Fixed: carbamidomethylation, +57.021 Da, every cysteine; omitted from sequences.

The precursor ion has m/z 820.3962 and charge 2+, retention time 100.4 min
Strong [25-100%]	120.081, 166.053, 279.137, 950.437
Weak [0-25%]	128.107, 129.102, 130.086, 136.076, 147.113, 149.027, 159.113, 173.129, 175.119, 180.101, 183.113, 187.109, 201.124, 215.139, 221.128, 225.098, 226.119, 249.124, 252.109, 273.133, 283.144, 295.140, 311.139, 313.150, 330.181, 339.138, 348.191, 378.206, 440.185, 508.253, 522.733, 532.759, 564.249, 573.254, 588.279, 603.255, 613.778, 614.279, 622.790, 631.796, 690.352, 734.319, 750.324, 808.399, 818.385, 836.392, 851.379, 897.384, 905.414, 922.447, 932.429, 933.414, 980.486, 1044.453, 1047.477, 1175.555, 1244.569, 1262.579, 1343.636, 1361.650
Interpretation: VTFYTSHNPQSVLM(+15.99)
Probability correct: 99%
PTMs: oxidation on M14
Elemental formula: C73H110N18O23S
Backbone bonds with an ion: 8 of 13
Species: Caenorhabditis elegans
Fragment matches: F immonium = 120.081, Y immonium = 136.076, int. SV-CO = 159.113, y1 = 166.053, a2 = 173.129, b2-H2O = 183.113, int. SV = 187.109, b2 = 201.124, y2-CH4SO = 215.139, int. TF-CO = 221.128, int. SH = 225.098, int. PQ = 226.119, int. TF = 249.124, int. HN = 252.109, y2 = 279.137, int. FY-CO = 283.144, int. PQS-H2O = 295.140, int. FY = 311.139, int. PQS = 313.150, b3-H2O = 330.181, b3 = 348.191, y3 = 378.206, b10²⁺ = 588.279, b11-H2O²⁺ = 622.790, b11²⁺ = 631.796, y6 = 690.352, a7 = 808.399, b7-H2O = 818.385, b7 = 836.392, a8 = 922.447, b8-H2O = 932.429, b8-NH3 = 933.414, b8 = 950.437, b10 = 1175.555, b11-H2O = 1244.569, b11 = 1262.579, b12-H2O = 1343.636, b12 = 1361.650

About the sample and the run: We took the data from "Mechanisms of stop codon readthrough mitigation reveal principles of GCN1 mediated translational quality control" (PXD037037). Organisms in this study: Caenorhabditis elegans and Homo sapiens. The proteins had been digested by trypsin. Mass spectrometer Q Exactive HF, fragmentation HCD.